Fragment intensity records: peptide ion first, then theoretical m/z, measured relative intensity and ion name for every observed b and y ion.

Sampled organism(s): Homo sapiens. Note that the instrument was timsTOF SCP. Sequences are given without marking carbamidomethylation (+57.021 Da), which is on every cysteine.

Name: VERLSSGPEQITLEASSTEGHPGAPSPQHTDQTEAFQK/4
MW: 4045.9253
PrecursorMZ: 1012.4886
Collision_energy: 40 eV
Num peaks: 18
493.277 39 y4
542.275 70 b10²⁺
585.336 49 b5
598.817 63 b11²⁺
602.783 86 y10²⁺
649.341 100 b12²⁺
672.367 35 b6
705.883 68 b13²⁺
715.339 62 y12²⁺
770.404 57 b14²⁺
805.923 41 b15²⁺
851.426 14 y7
919.937 38 y17²⁺
988.466 27 y18²⁺
1067.500 12 y9
1081.499 50 y20²⁺
1132.022 43 y21²⁺
1319.094 50 y25²⁺

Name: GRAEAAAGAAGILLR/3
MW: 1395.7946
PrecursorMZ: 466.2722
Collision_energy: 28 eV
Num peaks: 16
342.675 6 b8²⁺
401.287 58 y3
414.210 14 b4
485.247 30 b5
514.371 52 y4
556.284 23 b6
571.393 100 y5
627.321 80 b7
642.430 47 y6
684.342 71 b8
713.467 40 y7
755.379 60 b9
770.488 40 y8
841.525 16 y9
912.562 31 y10
996.522 28 b12

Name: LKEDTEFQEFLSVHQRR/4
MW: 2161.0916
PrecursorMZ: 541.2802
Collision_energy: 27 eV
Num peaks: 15
348.207 71 y5²⁺
371.229 37 b3
391.723 73 y6²⁺
448.265 83 y7²⁺
459.279 71 y3
496.240 87 b8²⁺
521.799 62 y8²⁺
586.320 100 y9²⁺
587.304 62 b5
650.349 92 y10²⁺
716.346 67 b6
723.884 5 y11²⁺
863.415 52 b7
991.473 15 b8
1120.516 20 b9

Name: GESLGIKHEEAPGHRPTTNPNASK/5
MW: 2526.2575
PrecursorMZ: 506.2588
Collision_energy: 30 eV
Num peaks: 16
274.103 66 b3
305.182 81 y3
419.225 52 y4
444.209 100 b5
465.238 61 y9²⁺
476.248 54 b9²⁺
516.278 55 y5
540.770 77 b10²⁺
576.288 83 b11²⁺
685.388 53 b7
688.855 94 y13²⁺
724.374 27 y14²⁺
731.368 36 y7
788.895 34 y15²⁺
921.946 38 y17²⁺
949.479 30 b18²⁺

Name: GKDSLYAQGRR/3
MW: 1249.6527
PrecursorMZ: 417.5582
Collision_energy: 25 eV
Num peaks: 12
294.172 42 y5²⁺
375.704 40 y6²⁺
388.242 21 y3
432.217 29 b8²⁺
432.246 35 y7²⁺
475.762 100 y8²⁺
501.267 24 b5
516.300 25 y4
533.275 79 y9²⁺
587.337 8 y5
735.367 18 b7
750.401 18 y6

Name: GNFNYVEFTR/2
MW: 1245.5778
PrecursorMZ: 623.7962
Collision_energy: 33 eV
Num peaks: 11
276.167 23 y2
319.140 27 b3
423.235 53 y3
552.278 100 y4
596.246 27 b5
651.346 79 y5
695.315 16 b6
814.409 48 y6
824.357 20 b7
928.452 30 y7
1075.521 21 y8

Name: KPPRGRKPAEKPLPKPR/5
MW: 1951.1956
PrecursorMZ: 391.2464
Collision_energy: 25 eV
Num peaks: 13
249.163 54 y4²⁺
272.172 47 y2
400.267 75 y3
479.309 32 b4
494.812 57 b9²⁺
497.319 86 y4
536.330 35 b5
559.333 100 b10²⁺
610.404 38 y5
692.431 30 b6
707.456 36 y6
835.551 41 y7
1630.002 4 y14